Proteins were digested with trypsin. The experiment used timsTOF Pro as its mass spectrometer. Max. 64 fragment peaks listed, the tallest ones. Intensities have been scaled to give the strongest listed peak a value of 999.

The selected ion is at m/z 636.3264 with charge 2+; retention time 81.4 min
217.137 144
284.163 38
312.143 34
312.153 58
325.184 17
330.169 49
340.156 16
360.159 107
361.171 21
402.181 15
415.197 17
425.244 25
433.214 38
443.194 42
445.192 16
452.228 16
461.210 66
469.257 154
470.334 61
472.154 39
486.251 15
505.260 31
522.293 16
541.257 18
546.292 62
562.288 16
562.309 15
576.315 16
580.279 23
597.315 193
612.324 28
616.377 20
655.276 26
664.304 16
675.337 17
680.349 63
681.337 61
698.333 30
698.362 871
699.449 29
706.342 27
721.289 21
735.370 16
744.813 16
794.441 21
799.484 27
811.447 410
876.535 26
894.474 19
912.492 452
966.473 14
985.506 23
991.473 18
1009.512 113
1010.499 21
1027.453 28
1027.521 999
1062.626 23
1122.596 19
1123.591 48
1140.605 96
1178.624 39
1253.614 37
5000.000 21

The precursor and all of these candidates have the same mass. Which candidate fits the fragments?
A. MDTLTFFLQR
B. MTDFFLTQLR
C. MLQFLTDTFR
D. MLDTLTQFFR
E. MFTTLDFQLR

The answer is D, MLDTLTQFFR.

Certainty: 0.99
Fragment ions:
469.257	y3
597.315	y4
698.362	y5
811.447	y6
912.492	y7
1027.521	y8
1140.605	y9
360.159	b3
461.210	b4
675.337	b6
452.228	y3-NH3
680.349	y5-H2O
681.337	y5-NH3
1009.512	y8-H2O
1010.499	y8-NH3
505.260	y8-H2O++
1122.596	y9-H2O
562.288	y9-NH3++
443.194	b4-H2O
217.137	a2
433.214	a4